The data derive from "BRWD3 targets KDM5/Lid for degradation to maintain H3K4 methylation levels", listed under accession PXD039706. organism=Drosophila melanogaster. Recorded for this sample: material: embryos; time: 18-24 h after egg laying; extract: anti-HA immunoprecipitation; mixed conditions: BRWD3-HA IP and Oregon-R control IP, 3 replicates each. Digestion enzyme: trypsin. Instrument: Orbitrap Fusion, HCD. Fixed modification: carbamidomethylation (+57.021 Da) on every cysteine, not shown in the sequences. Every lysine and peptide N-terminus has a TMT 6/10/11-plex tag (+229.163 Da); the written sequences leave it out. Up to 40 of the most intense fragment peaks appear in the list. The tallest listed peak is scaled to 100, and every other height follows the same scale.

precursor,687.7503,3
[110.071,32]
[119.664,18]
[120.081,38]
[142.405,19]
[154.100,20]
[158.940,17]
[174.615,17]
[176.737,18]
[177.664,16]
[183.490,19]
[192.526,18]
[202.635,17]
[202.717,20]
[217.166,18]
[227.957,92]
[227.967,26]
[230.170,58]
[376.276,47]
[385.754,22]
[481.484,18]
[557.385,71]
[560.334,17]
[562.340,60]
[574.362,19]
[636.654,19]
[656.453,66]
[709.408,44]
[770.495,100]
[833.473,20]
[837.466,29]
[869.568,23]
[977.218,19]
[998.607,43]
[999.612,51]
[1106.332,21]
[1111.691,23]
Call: TILVNVELIQFGEK
Conf.: near certain, 99%
Modifications: only the fixed ones
Calculated monoisotopic mass: 2060.2287 Da
Bond coverage: 10 of 13
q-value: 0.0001
Source protein: LD30155p (lost, Q9VN21)
Observed mass: 2060.229 Da
Residues whose order the peaks leave open: T1-L3, G12-E13
Interpreted peaks: 120.081 -> F immonium, 230.170 -> tag ion, 376.276 -> y1, 557.385 -> b3, 562.340 -> y3, 656.453 -> b4, 709.408 -> y4, 770.495 -> b5, 837.466 -> y5, 869.568 -> b6, 998.607 -> b7, 999.612 -> b7 isotope, 1111.691 -> b8